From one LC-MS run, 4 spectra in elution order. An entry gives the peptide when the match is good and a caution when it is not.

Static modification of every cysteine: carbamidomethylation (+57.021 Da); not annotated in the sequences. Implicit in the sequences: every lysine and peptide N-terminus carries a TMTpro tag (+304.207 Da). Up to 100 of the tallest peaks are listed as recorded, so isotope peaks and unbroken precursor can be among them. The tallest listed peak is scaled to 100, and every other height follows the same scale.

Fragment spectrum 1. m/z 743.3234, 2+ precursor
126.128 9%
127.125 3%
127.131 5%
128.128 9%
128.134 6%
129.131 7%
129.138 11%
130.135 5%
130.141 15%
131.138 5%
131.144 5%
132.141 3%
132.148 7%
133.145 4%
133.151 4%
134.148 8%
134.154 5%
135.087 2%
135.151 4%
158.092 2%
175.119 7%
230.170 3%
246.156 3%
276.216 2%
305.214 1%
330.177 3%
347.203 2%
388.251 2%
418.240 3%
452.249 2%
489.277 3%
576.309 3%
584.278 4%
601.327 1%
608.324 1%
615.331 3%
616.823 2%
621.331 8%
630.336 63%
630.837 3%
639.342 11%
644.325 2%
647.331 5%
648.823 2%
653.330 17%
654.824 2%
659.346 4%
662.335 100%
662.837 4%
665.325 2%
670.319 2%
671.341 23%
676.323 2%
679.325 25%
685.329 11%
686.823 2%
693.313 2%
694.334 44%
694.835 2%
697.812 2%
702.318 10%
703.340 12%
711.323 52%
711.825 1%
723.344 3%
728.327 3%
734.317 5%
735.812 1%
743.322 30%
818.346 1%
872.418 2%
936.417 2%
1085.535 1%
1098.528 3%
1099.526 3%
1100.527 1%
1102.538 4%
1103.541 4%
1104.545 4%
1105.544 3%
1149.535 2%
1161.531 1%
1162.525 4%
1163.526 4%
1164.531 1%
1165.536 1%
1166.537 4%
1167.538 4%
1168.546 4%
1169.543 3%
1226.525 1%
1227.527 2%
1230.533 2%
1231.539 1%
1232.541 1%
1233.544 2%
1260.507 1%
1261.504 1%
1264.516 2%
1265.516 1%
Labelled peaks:
- 175.119: y1 +R
- 246.156: y2 +A
- 347.203: y3 +T
- 418.240: y4 +A
- 489.277: y5 +A
- 576.309: y6 +S
- 723.344: y7 +M[+15.9949]
- 452.249: b1 +M[+15.9949]
- 158.092: y1-17
- 330.177: y3-17
- 659.346: y7-64
- 936.417: y10-98
- 665.325: b4-98
- 694.334: parent-98(2+)
- 711.323: parent-64(2+)
- 734.317: parent-18(2+)
- 743.322: parent(2+)
- 305.214: whole tag
- 126.128: reporter ion
- 127.125: reporter ion
- 127.131: reporter ion
- 128.128: reporter ion
- 128.134: reporter ion
- 129.131: reporter ion
- 129.138: reporter ion
- 130.135: reporter ion
- 130.141: reporter ion
- 131.138: reporter ion
- 131.144: reporter ion
- 132.141: reporter ion
- 132.148: reporter ion
- 133.145: reporter ion
- 133.151: reporter ion
- 134.148: reporter ion
- 134.154: reporter ion
- 135.151: reporter ion
- 694.835: parent-98(2+)+i
- 711.825: parent-64(2+)+i
Top candidate: M[+15.9949]GSS[+79.9663]M[+15.9949]SAATAR
Confidence in the match: 0.50
Competing matches: M[+15.9949]GS[+79.9663]SM[+15.9949]SAATAR (prob. 0.45)
The site of the modification is ambiguous.
Species: Homo sapiens
Observed mass: 1484.632 Da

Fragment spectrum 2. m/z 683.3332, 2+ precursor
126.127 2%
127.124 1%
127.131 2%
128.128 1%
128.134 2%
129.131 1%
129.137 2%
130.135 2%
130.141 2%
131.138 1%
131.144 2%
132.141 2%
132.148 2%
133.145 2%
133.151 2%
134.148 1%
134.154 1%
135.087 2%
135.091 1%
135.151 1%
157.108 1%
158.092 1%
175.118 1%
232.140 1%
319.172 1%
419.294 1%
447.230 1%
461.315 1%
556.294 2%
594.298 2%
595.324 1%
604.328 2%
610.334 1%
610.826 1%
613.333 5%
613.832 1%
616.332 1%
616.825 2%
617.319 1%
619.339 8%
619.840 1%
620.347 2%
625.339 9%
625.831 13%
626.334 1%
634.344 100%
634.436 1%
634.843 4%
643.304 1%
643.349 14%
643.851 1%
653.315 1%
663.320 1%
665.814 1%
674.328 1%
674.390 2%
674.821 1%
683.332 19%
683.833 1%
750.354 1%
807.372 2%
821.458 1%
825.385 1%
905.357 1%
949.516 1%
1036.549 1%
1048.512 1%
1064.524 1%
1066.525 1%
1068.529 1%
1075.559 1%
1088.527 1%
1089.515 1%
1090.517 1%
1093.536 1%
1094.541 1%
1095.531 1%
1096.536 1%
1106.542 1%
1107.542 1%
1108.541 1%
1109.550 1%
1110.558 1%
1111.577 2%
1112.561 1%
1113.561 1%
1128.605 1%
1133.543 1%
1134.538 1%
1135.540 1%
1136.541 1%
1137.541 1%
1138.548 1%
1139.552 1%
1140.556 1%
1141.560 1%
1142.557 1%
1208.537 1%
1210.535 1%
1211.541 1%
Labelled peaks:
- 175.118: y1 +R
- 232.140: y2 +G
- 319.172: y3 +S
- 447.230: y4 +Q
- 594.298: y5 +F
- 905.357: y8 +GSS[+79.9663]
- 461.315: b1 +R
- 1134.538: b7
- 157.108: y1-18
- 158.092: y1-17
- 663.320: y6-98
- 750.354: y7-98
- 807.372: y8-98
- 674.390: b4-98
- 821.458: b5-98
- 949.516: b6-98
- 1036.549: b7-98
- 634.344: parent-98(2+)
- 674.328: parent-18(2+)
- 674.821: parent-17(2+)
- 683.332: parent(2+)
- 126.127: reporter ion
- 127.124: reporter ion
- 127.131: reporter ion
- 128.128: reporter ion
- 128.134: reporter ion
- 129.131: reporter ion
- 129.137: reporter ion
- 130.135: reporter ion
- 130.141: reporter ion
- 131.138: reporter ion
- 131.144: reporter ion
- 132.141: reporter ion
- 132.148: reporter ion
- 133.145: reporter ion
- 133.151: reporter ion
- 134.148: reporter ion
- 134.154: reporter ion
- 135.151: reporter ion
- 634.843: parent-98(2+)+i
- 683.833: parent(2+)+i
Top candidate: RGSS[+79.9663]FQSGR
Confidence in the match: 0.55
Competing matches: RGS[+79.9663]SFQSGR (prob. 0.35)
The site of the modification is ambiguous.
Species: Homo sapiens
Observed mass: 1364.652 Da

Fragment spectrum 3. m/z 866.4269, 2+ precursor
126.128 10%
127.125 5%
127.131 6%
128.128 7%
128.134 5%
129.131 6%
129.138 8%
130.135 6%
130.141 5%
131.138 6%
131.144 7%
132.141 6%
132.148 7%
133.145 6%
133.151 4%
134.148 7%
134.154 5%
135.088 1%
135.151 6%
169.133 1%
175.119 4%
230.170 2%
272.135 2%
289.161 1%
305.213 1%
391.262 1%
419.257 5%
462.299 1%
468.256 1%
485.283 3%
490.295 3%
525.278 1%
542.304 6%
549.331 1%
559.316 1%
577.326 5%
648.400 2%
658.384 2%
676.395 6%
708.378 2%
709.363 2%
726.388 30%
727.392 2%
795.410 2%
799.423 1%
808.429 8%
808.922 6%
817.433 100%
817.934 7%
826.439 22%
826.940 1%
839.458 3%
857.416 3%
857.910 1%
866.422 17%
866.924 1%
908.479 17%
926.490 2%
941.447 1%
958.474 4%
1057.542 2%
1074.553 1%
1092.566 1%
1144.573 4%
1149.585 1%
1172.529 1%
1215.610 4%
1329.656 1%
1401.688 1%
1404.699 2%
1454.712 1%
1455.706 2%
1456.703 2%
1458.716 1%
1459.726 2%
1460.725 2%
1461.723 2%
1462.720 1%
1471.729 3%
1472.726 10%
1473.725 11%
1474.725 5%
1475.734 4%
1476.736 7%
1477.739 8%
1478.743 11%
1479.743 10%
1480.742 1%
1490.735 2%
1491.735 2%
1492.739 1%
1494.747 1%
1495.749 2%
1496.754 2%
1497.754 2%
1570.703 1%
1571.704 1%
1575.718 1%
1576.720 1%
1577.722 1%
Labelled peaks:
- 175.119: y1 +R
- 289.161: y2 +N
- 485.283: y4 +PV
- 542.304: y5 +G
- 726.388: y7 +PS
- 419.257: b1 +N
- 490.295: b2 +A
- 577.326: b3 +S
- 676.395: b4 +V
- 839.458: b5 +Y
- 272.135: y2-17
- 468.256: y4-17
- 525.278: y5-17
- 708.378: y7-18
- 709.363: y7-17
- 795.410: y8-98
- 958.474: y9-98
- 1057.542: y10-98
- 1144.573: y11-98
- 1215.610: y12-98
- 559.316: b3-18
- 658.384: b4-18
- 908.479: b6-98
- 1092.566: b8-98
- 1172.529: b8-18
- 1149.585: b9-98
- 391.262: a1
- 462.299: a2
- 549.331: a3
- 648.400: a4
- 817.433: parent-98(2+)
- 857.416: parent-18(2+)
- 866.422: parent(2+)
- 305.213: whole tag
- 126.128: reporter ion
- 127.125: reporter ion
- 127.131: reporter ion
- 128.128: reporter ion
- 128.134: reporter ion
- 129.131: reporter ion
- 129.138: reporter ion
- 130.135: reporter ion
- 130.141: reporter ion
- 131.138: reporter ion
- 131.144: reporter ion
- 132.141: reporter ion
- 132.148: reporter ion
- 133.145: reporter ion
- 133.151: reporter ion
- 134.148: reporter ion
- 134.154: reporter ion
- 135.151: reporter ion
- 727.392: y7+i
- 817.934: parent-98(2+)+i
- 857.910: parent-18(2+)+i
- 866.924: parent(2+)+i
Top candidate: NASVYS[+79.9663]PSGPVNR
Confidence in the match: 0.99
Calculated monoisotopic mass: 1730.8314 Da
Error: +4.6 ppm
Bond coverage: 10 of 12
Species: Homo sapiens
Observed mass: 1730.839 Da
Order not shown by the fragments: P7-S8, P10-V11

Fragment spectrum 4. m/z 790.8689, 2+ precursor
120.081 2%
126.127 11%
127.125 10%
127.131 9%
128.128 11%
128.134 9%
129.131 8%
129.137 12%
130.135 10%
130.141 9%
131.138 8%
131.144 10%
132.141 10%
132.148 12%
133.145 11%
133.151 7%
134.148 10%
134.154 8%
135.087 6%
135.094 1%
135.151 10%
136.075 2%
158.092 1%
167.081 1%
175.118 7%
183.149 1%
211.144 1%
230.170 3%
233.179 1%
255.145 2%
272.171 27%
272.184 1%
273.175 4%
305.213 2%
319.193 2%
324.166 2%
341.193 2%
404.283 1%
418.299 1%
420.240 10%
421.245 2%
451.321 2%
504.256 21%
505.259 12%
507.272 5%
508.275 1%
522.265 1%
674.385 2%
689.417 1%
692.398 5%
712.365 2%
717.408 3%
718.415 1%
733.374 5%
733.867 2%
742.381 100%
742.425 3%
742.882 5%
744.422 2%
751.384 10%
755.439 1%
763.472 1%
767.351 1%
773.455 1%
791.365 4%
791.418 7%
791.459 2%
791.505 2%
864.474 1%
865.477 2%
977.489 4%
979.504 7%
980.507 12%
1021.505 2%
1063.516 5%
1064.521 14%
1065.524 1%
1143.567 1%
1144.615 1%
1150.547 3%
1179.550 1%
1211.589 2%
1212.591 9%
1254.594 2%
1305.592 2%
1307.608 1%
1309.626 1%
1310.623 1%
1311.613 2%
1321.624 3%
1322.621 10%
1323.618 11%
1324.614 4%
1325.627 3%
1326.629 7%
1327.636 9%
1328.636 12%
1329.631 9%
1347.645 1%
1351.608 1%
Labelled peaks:
- 175.118: y1 +R
- 272.171: y2 +P
- 420.240: b1 +D
- 507.272: b2 +S
- 717.408: b4 +PI
- 864.474: b5 +F
- 979.504: b6 +D
- 158.092: y1-17
- 255.145: y2-17
- 341.193: y3-98
- 504.256: y4-98
- 1063.516: y9-98
- 1211.589: b8-98
- 689.417: a4
- 120.081: imm F
- 136.075: imm Y
- 305.213: whole tag
- 126.127: reporter ion
- 127.125: reporter ion
- 127.131: reporter ion
- 128.128: reporter ion
- 128.134: reporter ion
- 129.131: reporter ion
- 129.137: reporter ion
- 130.135: reporter ion
- 130.141: reporter ion
- 131.138: reporter ion
- 131.144: reporter ion
- 132.141: reporter ion
- 132.148: reporter ion
- 133.145: reporter ion
- 133.151: reporter ion
- 134.148: reporter ion
- 134.154: reporter ion
- 135.151: reporter ion
- 273.175: y2+i
- 421.245: b1+i
- 505.259: y4-98+i
- 508.275: b2+i
- 718.415: b4+i
Top candidate: DSPIFDYS[+79.9663]PR
Confidence in the match: 0.99
Calculated monoisotopic mass: 1579.7244 Da
Error: -0.7 ppm
Bond coverage: 7 of 9
Species: Homo sapiens
Observed mass: 1579.723 Da
Order not shown by the fragments: P3-I4, Y7-S8

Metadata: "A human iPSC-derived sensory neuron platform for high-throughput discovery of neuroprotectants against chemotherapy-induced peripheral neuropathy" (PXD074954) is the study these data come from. The analysed material came from Homo sapiens. Sample conditions: run type: fraction series; extract: Fe-NTA phosphopeptide enrichment; fraction: 23. Proteins were subjected to digestion with trypsin. Instrument: Orbitrap Ascend; fragmentation: HCD.